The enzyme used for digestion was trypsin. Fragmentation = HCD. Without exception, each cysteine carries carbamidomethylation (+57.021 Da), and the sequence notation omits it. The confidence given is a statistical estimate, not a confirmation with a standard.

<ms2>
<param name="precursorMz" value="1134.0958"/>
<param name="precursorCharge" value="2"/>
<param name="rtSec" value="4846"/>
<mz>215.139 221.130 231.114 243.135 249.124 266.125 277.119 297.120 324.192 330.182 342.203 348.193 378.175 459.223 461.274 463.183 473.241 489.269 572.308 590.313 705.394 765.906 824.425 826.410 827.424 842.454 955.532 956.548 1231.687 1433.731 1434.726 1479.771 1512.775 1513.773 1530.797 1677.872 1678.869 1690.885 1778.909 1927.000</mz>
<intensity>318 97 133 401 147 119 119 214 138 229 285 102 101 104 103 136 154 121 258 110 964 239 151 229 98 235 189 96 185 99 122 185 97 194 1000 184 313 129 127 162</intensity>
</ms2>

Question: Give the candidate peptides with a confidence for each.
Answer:
1) EIVFTFPSDYILHPFQSVK	very strong, 99%

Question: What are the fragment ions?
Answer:
m/z 461.274: y4
m/z 705.394: y6
m/z 842.454: y7
m/z 955.532: y8
m/z 1231.687: y10
m/z 1433.731: y12
m/z 1530.797: y13
m/z 765.906: y13++
m/z 1677.872: y14
m/z 1778.909: y15
m/z 243.135: b2
m/z 342.203: b3
m/z 489.269: b4
m/z 590.313: b5
m/z 1512.775: y13-H2O
m/z 1513.773: y13-NH3
m/z 324.192: b3-H2O
m/z 572.308: b5-H2O
m/z 215.139: a2
m/z 221.130: int FT-CO
m/z 231.114: int FT-H2O
m/z 249.124: int FT
m/z 330.182: int VFT-H2O
m/z 348.193: int VFT
m/z 463.183: int PSDY
m/z 1434.726: y12 isotope
m/z 1678.869: y14 isotope